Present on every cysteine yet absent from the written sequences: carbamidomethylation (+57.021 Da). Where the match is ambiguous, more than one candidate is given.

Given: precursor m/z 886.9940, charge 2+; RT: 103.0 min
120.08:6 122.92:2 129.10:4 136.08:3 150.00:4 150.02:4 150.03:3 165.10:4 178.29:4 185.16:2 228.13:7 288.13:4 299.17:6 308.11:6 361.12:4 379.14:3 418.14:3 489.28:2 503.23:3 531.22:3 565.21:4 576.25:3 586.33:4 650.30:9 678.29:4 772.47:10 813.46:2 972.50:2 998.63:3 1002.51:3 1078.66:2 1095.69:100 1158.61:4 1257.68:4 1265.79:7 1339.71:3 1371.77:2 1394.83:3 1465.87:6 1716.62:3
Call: FCAEGIPLLGILVQSR [99%]
PTMs: only the fixed ones
Calculated mass: 1771.9655 Da
Explained intensity: 71%
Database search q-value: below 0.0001
Protein's organism: Homo sapiens
Neutral mass: 1771.973 Da
Residues the ladder does not order: G10-L12, V13-R16
Assignments: 120.08 [immonium F]; 228.13 [int. VQ]; 308.11 [b2]; 361.12 [int. CAE]; 379.14 [b3]; 418.14 [int. CAEG]; 489.28 [y4]; 565.21 [b5]; 650.30 [a6]; 678.29 [b6]; 772.47 [y7]; 813.46 [y15++]; 998.63 [y9]; 1078.66 [y10-NH3]; 1095.69 [y10]; 1265.79 [y12]; 1394.83 [y13]; 1465.87 [y14]

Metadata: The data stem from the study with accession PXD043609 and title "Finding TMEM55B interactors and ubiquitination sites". The material is from Homo sapiens. The study asks how the lysosomal protein TMEM55B coordinates cellular responses to oxidative stress. GFP-tagged TMEM55B (wild type or the PPXY-motif mutant P66A) was immunoprecipitated from U2OS cells treated with or without sodium arsenite, and the interactors and ubiquitination sites of TMEM55B were identified by mass spectrometry. Recorded for this sample: strain: U2OS; material: cells; genotype: overexpression of TMEM55B-GFP; extract: GFP immunoprecipitation, gel bands. Protease: trypsin. Precursors were fragmented using HCD; instrument: Orbitrap Fusion Lumos.